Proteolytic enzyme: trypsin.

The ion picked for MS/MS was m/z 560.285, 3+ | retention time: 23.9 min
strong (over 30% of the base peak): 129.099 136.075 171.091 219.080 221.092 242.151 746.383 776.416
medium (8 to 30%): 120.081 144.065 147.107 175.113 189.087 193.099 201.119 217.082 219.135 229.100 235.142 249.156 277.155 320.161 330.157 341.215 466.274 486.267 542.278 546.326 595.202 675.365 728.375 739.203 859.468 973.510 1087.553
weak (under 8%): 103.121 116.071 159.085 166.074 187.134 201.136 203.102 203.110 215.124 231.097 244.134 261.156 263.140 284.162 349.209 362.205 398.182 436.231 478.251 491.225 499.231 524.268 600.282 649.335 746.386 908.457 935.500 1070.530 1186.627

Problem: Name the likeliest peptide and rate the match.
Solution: DTLYVNNIPYHTTK (confident)

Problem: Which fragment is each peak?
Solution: y2-NH3 2+ 116.071 | imm(Y) 136.075 | a2 189.087 | b2 217.082 | y3 349.209 | internal PYH 398.182 | y8-H2O 2+ 478.251 | y4 486.267 | internal YVNN 491.225 | internal PYHT 499.231 | internal PYHTT 600.282 | y5 649.335 | y6-H2O 728.375 | y6 746.383 | y7 859.468 | y8 973.510 | y9-NH3 1070.530 | y9 1087.553 | y10 1186.627

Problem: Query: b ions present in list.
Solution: b2.

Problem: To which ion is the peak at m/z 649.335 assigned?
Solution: m/z 649.335 represents y5, namely the last 5 residues (YHTTK), charge 1+.